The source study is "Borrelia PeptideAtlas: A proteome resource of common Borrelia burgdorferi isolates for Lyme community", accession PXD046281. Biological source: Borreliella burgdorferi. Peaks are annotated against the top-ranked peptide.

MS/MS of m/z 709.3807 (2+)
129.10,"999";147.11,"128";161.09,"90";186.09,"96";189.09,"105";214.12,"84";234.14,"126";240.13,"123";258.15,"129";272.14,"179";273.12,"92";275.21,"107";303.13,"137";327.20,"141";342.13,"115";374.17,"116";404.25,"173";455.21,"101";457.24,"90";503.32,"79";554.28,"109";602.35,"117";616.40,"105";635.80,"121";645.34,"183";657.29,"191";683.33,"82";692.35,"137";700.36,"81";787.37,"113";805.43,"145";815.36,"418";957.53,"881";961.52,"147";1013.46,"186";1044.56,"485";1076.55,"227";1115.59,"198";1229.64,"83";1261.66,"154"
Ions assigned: no ion series assigned
Putative IDs: none found
Neutral mass: 1416.747 Da